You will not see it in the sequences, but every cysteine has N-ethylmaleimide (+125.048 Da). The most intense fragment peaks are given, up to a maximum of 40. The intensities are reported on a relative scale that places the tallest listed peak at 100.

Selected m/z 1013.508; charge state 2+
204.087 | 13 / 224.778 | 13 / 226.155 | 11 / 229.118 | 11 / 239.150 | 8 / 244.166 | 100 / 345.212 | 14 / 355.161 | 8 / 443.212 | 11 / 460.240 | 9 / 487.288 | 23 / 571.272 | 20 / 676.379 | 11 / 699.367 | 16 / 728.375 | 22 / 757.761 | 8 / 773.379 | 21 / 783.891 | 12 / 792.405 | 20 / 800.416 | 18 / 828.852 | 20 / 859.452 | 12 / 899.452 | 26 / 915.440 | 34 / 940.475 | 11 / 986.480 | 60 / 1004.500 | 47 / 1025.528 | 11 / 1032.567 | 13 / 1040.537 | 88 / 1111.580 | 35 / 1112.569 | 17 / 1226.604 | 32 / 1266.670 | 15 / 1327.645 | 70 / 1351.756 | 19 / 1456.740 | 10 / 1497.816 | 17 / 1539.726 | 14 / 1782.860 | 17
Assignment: IDVDQKTDAPAVNGDAATPK
Reliability: 99%
Alternative assignments: n/a
Modified residues: none; Theoretical neutral mass: 2025.0015 Da; Bonds covered: 11 of 19; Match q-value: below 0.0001; From protein: A-kinase anchor protein 200 (Akap200, Q9VLL3); Observed mass: 2025.001 Da; Stretches of unproven order: I1-D2, V3-D4, P10-V12, N13-D15, P19-K20
Peak assignments: y(2) +PK 244.17; y(3) +T 345.21; y(5) +AA 487.29; y(8) +NGD 773.38; y(11) +PAV 1040.54; y(12) +A 1111.58; y(13) +D 1226.60; y(14) +T 1327.65; y(15)++ +K 728.38; y(16)++ +Q 792.41; y(18)++ +VD 899.45; b(2) +ID 229.12; b(4) +VD 443.21; b(5) +Q 571.27; b(6) +K 699.37; b(7) +T 800.42; b(8) +D 915.44; b(9) +A 986.48; b(15) 1539.73; b(18) +AAT 1782.86; y(2)-H2O 226.16; y(16)-NH3++ 783.89; prec-H2O++ 1004.50; int DAPA 355.16

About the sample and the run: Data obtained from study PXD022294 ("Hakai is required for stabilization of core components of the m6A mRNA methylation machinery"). The analysed material came from Drosophila melanogaster. Experimental condition: strain: S2R+; material: cells; genotype: control knockdown (lacZ dsRNA). Proteolytic enzyme: trypsin. These are HCD spectra acquired on Q Exactive Plus.